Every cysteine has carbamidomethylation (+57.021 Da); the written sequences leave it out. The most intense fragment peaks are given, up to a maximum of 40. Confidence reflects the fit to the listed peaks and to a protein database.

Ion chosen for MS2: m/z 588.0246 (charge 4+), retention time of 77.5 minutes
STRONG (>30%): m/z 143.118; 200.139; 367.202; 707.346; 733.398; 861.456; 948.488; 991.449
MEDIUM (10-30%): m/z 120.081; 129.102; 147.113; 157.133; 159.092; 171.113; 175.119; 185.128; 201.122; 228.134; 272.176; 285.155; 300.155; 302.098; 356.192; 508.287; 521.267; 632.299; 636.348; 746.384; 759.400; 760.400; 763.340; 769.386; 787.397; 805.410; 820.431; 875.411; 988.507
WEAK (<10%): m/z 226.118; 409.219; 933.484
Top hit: AVTPDAEHKYDNDFGNEWLK
Estimated probability: 0.60
Other contenders: none found
Neutral mass: 2348.069 Da
Marked peaks:
  147.113 y1
  746.384 y6
  171.113 b2
  129.102 y1-H2O
  991.449 y8-NH3
  143.118 a2
  120.081 F immonium
  159.092 W immonium
Probably mixed in: EFKVEATVGAPQVAYR [z=3] - y1 175.119, y3 409.219, y4 508.287, y5 636.348, y6 733.398, b7 805.410, y8 861.456

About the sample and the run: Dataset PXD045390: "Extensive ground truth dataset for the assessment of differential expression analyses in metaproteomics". Protein digestion was performed with trypsin. Which instrument and fragmentation? Orbitrap Exploris 480 and HCD.